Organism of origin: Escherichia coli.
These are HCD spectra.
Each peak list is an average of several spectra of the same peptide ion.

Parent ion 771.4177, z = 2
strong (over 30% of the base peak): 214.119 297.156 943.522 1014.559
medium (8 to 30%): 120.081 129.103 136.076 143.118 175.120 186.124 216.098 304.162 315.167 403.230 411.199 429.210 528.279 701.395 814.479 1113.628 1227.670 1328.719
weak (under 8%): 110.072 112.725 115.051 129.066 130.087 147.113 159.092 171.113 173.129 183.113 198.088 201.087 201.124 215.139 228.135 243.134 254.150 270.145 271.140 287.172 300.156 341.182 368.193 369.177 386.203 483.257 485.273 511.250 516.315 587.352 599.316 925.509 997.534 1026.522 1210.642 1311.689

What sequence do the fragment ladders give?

The precursor, m/z 771.4177 with charge state 2+, has neutral mass 1540.821 Da.

y series read C-terminus first; origin at water plus a proton (19.018):
y1 175.120: +156.102 = R
y2 304.162: +129.042 = E
y3 403.230: +99.068 = V
y4 516.315: +113.085 = L/I
y5 587.352: +71.037 = A
y6 701.395: +114.043 = N
y7 814.479: +113.084 = L/I
y8 943.522: +129.043 = E
y9 1014.559: +71.037 = A
y10 1113.628: +99.069 = V
y11 1227.670: +114.042 = N
y12 1328.719: +101.049 = T
Subtracting the last y ion from MH+: 213.11 = a gap that could be G + R, or N + V

b-ion ladder, read starting at the N-terminus, from a single proton (1.007):
b? 115.051: +114.044 = maybe N, or G + G
b? 214.119: +99.068 = V
b? 315.167: +101.048 = T
b? 429.210: +114.043 = N
b? 528.279: +99.069 = V
b? 599.316: +71.037 = A
b? 1026.522: +427.206 = an open gap

These singly charged ions give only part of the sequence: <114.044>VTNVAELNALVER. Read L as L or I.

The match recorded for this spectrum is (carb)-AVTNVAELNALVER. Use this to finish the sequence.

The gap of 114.044 is (carb)-A, calculated 114.043.
Whole peptide: calculated 1540.821 Da, measured 1540.821.

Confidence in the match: 99%
Matched peaks:
* 1014.559 = y9
* 214.119 = b2
* 943.522 = y8
* 297.156 = b3-H2O
* 814.479 = y7
* 315.167 = b3
* 701.395 = y6
* 528.279 = b5
* 1113.628 = y10
* 411.199 = b4-H2O
* 216.098 = internal TN
* 175.120 = y1
* 1227.670 = y11
* 186.124 = a2
* 429.210 = b4
* 403.230 = y3
* 143.118 = internal VA-CO
* 304.162 = y2
* 1328.719 = y12
* 587.352 = y5
* 516.315 = y4
* 171.113 = internal VA
* 115.051 = b1
* 386.203 = y3-NH3
* 201.124 = internal VT
* 511.250 = b5-NH3
* 215.139 = internal EL-CO
* 599.316 = b6
* 1311.689 = y12-NH3
* 1210.642 = y11-NH3
* 183.113 = internal VT-H2O
* 173.129 = internal VT-CO
* 228.135 = internal LN
* 997.534 = y9-NH3
* 198.088 = internal TN-H2O
* 287.172 = a3
* 243.134 = internal EL
* 925.509 = y8-H2O
* 1026.522 = b10
* 201.087 = internal AE
* 300.156 = internal VAE